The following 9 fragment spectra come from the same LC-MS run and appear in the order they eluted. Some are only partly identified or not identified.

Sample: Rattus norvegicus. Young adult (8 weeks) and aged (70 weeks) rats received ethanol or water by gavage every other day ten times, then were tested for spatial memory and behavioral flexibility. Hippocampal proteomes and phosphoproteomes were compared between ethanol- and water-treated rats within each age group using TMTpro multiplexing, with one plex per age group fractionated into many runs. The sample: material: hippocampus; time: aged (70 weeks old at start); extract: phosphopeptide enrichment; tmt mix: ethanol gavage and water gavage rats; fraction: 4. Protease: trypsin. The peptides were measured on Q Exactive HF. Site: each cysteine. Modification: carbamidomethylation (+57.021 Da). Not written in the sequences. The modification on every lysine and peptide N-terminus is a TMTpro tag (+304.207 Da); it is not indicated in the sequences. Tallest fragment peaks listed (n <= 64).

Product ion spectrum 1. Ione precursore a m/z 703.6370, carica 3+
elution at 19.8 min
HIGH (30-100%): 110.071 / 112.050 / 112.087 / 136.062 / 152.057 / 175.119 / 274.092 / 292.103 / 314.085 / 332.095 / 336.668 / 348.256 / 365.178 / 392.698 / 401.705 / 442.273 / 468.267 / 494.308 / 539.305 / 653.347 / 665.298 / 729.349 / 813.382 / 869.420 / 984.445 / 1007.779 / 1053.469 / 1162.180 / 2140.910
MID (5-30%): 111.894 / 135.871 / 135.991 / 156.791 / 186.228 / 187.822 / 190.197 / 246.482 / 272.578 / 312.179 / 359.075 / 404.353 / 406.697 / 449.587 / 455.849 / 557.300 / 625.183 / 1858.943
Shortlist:
* HDDGTQS(ph)DSENAGVHR [moderate]
* HDDGT(ph)QSDSENAGVHR [very low]
Explained peaks, assuming the first:
immonium H 110.07
immonium R-NH3 112.09
y1 175.12
y2 312.18
b3^2 336.67
b4^2 365.18
b5-H2O^2 406.70
b1 442.27
y4 468.27
y5 539.31
b2 557.30
y6 653.35
b4 729.35
y8 869.42
y9 984.45
y10-H3PO4 1053.47

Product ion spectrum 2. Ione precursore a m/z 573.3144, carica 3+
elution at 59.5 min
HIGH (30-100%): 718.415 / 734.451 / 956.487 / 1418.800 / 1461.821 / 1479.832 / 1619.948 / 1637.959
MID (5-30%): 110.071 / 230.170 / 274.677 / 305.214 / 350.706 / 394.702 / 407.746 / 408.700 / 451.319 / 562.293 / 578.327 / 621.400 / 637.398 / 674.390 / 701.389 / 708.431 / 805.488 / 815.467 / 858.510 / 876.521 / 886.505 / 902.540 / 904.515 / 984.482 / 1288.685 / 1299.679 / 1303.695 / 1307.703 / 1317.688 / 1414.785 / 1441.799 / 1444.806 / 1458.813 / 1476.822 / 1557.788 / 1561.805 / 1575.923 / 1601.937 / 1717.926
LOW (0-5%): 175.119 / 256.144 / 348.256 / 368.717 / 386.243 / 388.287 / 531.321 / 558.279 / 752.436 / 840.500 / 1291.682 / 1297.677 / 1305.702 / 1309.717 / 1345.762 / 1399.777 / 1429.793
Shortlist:
* SRTS(ph)PAPWK [high]
* SRT(ph)SPAPWK [very low]
Formula: C62[13C]14H123N16[15N]4O22P; Calculated monoisotopic mass: 1716.9210 Da
Explained peaks, assuming the first:
b2^2 274.68
intact tag 305.21
b4^2 408.70
y1 451.32
b2-NH3 531.32
a3 621.40
y2 637.40
b4-H3PO4 718.42
y3 734.45
y4 805.49
b5-H3PO4 815.47
b6-H3PO4 886.51
y5 902.54
a6 956.49
b6 984.48
precursor 1717.93

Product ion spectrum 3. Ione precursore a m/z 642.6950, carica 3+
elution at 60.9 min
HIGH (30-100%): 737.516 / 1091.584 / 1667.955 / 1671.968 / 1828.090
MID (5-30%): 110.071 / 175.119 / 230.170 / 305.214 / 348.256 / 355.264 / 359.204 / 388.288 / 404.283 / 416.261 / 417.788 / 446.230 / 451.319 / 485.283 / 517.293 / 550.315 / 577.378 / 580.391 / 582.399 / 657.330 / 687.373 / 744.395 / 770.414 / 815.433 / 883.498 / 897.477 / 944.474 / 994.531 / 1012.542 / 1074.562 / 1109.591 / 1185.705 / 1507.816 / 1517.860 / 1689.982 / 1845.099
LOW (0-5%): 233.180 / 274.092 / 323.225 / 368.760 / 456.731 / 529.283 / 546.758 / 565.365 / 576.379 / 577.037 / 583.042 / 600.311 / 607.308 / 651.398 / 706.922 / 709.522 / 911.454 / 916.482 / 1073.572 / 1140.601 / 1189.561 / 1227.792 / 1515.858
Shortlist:
* KPPPTVDS(ph)LQR [very high]
Formula: C70[13C]14H143N18[15N]4O26P; Calculated monoisotopic mass: 1925.0633 Da
Explained peaks:
y1 175.12
intact tag 305.21
y3 416.26
b2^2 417.79
y4-H3PO4 485.28
y9^2 546.76
b5^2 565.37
y5-H3PO4 600.31
internal PPPTVD 607.31
b8-H3PO4^2 706.92
a1 709.52
b1 737.52
y8-H3PO4 897.48
y9-H3PO4 994.53
y10-H3PO4 1091.58
y10 1189.56

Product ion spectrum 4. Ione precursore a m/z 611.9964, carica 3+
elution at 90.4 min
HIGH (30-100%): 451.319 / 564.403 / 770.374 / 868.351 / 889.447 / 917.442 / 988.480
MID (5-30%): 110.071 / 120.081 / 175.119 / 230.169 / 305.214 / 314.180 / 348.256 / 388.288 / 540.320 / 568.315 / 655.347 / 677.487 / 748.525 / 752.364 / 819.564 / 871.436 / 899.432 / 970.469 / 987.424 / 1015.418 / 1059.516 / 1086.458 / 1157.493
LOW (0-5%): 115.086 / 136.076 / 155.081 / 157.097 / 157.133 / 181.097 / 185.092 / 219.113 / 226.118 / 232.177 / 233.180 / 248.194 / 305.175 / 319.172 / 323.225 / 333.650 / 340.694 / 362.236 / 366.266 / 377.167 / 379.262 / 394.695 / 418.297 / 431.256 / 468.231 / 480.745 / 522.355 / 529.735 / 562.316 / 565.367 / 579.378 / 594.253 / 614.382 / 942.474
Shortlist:
* GS(ph)HSDFAAILK [very high]
Formula: C67[13C]14H131N16[15N]4O25P; Calculated monoisotopic mass: 1832.9683 Da; Source protein: Mitogen-activated protein kinase kinase kinase 13 (Map3k13, F7FMK8)
Explained peaks:
immonium H 110.07
immonium F 120.08
internal FA 219.11
intact tag 305.21
b3^2 333.65
b1 362.24
b4^2 377.17
b2-H3PO4 431.26
y1 451.32
y2 564.40
b3-H3PO4 568.32
b4-H3PO4 655.35
y3 677.49
y4 748.53
b5-H3PO4 770.37
y5 819.56
b5 868.35
b6-H3PO4 917.44
a6 987.42
b7-H3PO4 988.48
b6 1015.42
b8-H3PO4 1059.52
b7 1086.46
b8 1157.49

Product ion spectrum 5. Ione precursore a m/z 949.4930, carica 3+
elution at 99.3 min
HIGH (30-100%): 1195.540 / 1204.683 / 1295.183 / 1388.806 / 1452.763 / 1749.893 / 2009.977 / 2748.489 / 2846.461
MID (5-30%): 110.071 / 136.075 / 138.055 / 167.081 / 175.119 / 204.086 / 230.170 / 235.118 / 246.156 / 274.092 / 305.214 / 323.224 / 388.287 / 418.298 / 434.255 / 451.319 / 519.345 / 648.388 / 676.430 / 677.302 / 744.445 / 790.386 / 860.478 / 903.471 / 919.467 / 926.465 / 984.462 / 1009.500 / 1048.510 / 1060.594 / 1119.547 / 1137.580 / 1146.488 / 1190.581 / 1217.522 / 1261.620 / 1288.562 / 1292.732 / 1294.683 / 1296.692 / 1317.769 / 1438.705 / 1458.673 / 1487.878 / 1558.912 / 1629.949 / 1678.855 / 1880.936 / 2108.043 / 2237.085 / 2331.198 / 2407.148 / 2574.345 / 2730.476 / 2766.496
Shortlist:
* LTES(ph)SDEAAAVALPEEELKR [low]
* LTESS(ph)DEAAAVALPEEELKR [low]
Source protein: Rab3 GTPase-activating protein catalytic subunit (Rab3gap1, F1LP59)
Explained peaks, assuming the first:
y1 175.12
intact tag 305.21
b1 418.30
b2 519.35
b3 648.39
y10^2 744.45
b6-H3PO4 919.47
b7-H3PO4 1048.51
b8-H3PO4 1119.55
b7 1146.49
b9-H3PO4 1190.58
y7 1204.68
b8 1217.52
b10-H3PO4 1261.62
b9 1288.56
y8 1317.77
y9 1388.81
b11 1458.67
y10 1487.88
y11 1558.91
y12 1629.95
y19-H3PO4 2331.20
precursor 2846.46

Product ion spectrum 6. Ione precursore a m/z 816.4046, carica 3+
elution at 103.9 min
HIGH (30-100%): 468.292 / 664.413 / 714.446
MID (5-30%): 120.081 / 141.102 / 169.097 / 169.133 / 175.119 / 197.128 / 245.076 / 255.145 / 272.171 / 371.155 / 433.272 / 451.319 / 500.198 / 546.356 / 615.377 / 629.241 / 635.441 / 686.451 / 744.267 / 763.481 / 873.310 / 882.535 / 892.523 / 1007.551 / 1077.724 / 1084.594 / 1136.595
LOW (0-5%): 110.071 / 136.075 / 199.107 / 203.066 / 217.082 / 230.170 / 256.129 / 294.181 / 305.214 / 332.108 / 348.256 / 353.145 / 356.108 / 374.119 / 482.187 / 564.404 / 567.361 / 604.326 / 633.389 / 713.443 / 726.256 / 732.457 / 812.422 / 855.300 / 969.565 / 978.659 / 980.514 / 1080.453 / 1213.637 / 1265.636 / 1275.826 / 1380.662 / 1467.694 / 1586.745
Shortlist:
* QLS(ph)VPASDEEDEVPVPVPR [very high]
Formula: C97[13C]7H169N24[15N]2O39P; Calculated monoisotopic mass: 2446.1953 Da; Source protein: ATP-binding cassette sub-family F member 1 (Abcf1, Q6MG08)
Explained peaks:
internal PA-CO 141.10
internal PA 169.10
internal VP-CO 169.13
y1 175.12
internal VP 197.13
internal SD 203.07
internal DE-CO 217.08
internal DE 245.08
y2-NH3 255.15
internal PAS 256.13
y2 272.17
internal PVP 294.18
intact tag 305.21
internal SDE 332.11
internal DEE-H2O 356.11
internal PASD 371.16
internal DEE 374.12
b1 433.27
y4 468.29
internal PASDE 500.20
b2 546.36
y5 567.36
b3-H3PO4 615.38
internal PASDEE 629.24
y6 664.41
b4-H3PO4 714.45
y7 763.48
b4 812.42
b6-H3PO4 882.54
y8 892.52
b7-H3PO4 969.57
b6 980.51
y9 1007.55
b8-H3PO4 1084.59
y10 1136.60
b9-H3PO4 1213.64
y11 1265.64
y12 1380.66
y13 1467.69
b12-H3PO4 1586.75

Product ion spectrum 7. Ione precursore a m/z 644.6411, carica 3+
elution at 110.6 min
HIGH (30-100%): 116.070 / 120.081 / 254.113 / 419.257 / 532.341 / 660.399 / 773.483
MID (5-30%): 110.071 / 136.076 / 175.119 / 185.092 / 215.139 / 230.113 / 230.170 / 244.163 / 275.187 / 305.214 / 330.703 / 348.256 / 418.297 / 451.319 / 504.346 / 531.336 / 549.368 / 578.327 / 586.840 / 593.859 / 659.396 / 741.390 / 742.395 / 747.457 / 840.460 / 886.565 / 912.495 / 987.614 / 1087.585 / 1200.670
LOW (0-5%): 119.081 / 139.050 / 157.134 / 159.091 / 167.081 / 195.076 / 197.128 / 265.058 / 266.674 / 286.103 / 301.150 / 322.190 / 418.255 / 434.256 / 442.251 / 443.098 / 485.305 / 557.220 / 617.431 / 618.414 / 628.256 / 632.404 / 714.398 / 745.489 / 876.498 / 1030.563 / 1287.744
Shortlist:
* NLQLLTQASTDCS(ph)P [high]
Formula: C71[13C]7H132N19[15N]2O31PS; Calculated monoisotopic mass: 1930.9032 Da; Source protein: Similar to sterile alpha motif domain containing 12 (Predicted), isoform CRA_a (Samd12, A6HRF4)
Explained peaks:
y1 116.07
y2-H3PO4 185.09
internal LT-H2O 197.13
internal LT 215.14
internal TQ 230.11
y2-H2O 265.06
internal TQA 301.15
intact tag 305.21
b1 419.26
y3 443.10
a2 504.35
b2 532.34
a3 632.40
b3 660.40
a4 745.49
b4 773.48
b5 886.57
b6 987.61

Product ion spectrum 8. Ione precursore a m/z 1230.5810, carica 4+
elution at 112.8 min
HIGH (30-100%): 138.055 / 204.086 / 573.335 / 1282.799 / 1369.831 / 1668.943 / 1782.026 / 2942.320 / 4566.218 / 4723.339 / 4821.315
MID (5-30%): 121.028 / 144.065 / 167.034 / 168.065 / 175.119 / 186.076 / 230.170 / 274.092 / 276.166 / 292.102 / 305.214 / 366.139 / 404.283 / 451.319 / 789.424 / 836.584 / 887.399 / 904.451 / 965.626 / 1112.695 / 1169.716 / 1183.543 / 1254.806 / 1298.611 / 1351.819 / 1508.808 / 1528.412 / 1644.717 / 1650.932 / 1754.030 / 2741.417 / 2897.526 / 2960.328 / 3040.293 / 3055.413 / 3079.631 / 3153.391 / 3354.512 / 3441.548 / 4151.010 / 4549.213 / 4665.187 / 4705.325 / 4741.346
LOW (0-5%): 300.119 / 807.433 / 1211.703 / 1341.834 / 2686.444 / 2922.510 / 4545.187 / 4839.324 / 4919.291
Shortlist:
* VKEFGISPSDIPFSQGSGSRPDLS(ph)PSYDYDDFS(ph)PSITR [high]
Formula: C200[13C]14H324N48[15N]4O76P2; Calculated monoisotopic mass: 4918.2913 Da
Explained peaks:
y1 175.12
y2 276.17
internal PSD 300.12
intact tag 305.21
b1 404.28
y5 573.34
y7-H3PO4 789.42
b2 836.58
y7 887.40
y8-H3PO4 904.45
b3 965.63
b4 1112.70
b5 1169.72
a6 1254.81
b6 1282.80
a7 1341.83
b7-H2O 1351.82
b7 1369.83
y14-H3PO4 1644.72
b10-H2O 1650.93
b10 1668.94
a11 1754.03
b11 1782.03
b22 2897.53
y27-H3PO4 3040.29
b24-H3PO4 3079.63
y28-H3PO4 3153.39
precursor 4919.29

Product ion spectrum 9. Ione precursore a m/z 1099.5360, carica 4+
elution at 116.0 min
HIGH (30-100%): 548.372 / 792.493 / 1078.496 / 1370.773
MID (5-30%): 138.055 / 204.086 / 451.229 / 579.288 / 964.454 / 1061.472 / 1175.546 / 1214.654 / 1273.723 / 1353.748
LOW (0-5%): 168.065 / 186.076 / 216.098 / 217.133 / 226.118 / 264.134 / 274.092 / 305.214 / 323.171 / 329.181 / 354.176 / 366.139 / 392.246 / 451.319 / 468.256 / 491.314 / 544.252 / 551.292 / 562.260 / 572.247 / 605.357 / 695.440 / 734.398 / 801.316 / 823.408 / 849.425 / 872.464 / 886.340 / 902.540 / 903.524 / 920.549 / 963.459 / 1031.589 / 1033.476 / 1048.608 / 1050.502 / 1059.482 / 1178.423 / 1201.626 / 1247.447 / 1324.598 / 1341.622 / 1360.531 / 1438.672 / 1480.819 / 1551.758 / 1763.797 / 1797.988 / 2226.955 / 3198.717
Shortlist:
* SVNEDDNPPS(ph)PIGGDMMDSLISQLQPPQQQPFPK [high]
Formula: C175[13C]14H299N44[15N]4O65PS2; Calculated monoisotopic mass: 4394.1097 Da
Explained peaks:
internal SQ 216.10
internal QP 226.12
intact tag 305.21
internal QPP 323.17
internal ISQ 329.18
internal PQQ 354.18
b1 392.25
internal QPPQ 451.23
y1 451.32
b2 491.31
y2 548.37
internal PPS(ph)PI 572.25
internal PPQQQ 579.29
b3 605.36
y3 695.44
b4 734.40
y4 792.49
b5 849.43
y5-NH3 903.52
y5 920.55
b6 964.45
y6-NH3 1031.59
y6 1048.61
a7 1050.50
b7-NH3 1061.47
b7 1078.50
b8 1175.55
y8 1273.72
b10-H3PO4 1341.62
y9-NH3 1353.75
y9 1370.77
b11-H3PO4 1438.67
b12-H3PO4 1551.76